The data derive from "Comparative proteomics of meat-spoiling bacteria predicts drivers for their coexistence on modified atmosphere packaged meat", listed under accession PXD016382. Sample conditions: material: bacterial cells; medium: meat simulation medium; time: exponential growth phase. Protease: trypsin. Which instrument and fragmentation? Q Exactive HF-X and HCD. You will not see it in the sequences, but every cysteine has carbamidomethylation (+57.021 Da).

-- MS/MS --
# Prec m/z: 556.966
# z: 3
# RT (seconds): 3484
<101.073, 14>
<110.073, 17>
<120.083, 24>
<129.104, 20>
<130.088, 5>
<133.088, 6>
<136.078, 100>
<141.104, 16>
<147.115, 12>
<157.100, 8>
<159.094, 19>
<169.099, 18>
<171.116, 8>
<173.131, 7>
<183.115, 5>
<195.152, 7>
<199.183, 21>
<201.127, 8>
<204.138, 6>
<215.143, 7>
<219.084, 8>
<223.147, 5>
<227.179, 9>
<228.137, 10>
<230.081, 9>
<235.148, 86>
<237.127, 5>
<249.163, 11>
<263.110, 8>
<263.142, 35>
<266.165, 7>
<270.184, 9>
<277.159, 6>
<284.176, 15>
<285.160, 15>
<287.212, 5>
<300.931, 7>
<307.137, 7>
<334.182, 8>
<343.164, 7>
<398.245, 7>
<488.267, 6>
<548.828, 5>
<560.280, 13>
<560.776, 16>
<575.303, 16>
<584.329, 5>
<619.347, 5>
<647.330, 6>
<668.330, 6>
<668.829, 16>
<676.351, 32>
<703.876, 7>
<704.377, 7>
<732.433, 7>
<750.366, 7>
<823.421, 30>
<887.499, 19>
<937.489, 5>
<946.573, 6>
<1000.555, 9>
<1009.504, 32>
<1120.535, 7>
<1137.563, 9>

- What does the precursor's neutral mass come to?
  1667.876 Da, from (m/z − 1.00728) × 3.

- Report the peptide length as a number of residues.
  Length: 14 residues.

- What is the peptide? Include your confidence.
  {"VYLGVQWFTSGFHK": 0.99}

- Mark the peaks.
  147.115,y_1
284.176,y_2
488.267,y_4
575.303,y_5
676.351,y_6
823.421,y_7
1009.504,y_8
1137.563,y_9
647.330,y_11(2+)
703.876,y_12(2+)
263.142,b_2
129.104,y_1-H2O
130.088,y_1-NH3
266.165,y_2-H2O
1120.535,y_9-NH3
560.280,y_9-H2O(2+)
560.776,y_9-NH3(2+)
235.148,a_2
157.100,internal GV
171.116,internal LG
228.137,internal VQ
249.163,internal YL-CO
270.184,internal LGV
277.159,internal YL
285.160,internal GVQ
334.182,internal YLG
398.245,internal LGVQ
101.073,imm(Q)
110.073,imm(H)
120.083,imm(F)
136.078,imm(Y)
159.094,imm(W)
704.377,y_12(2+) isotope

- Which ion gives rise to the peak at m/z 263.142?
  m/z: 263.142 | Ion: b_2 | Description: the first 2 residues (VY), charge 1+

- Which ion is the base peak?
  It is imm(Y) at m/z 136.078: the immonium ion of tyrosine.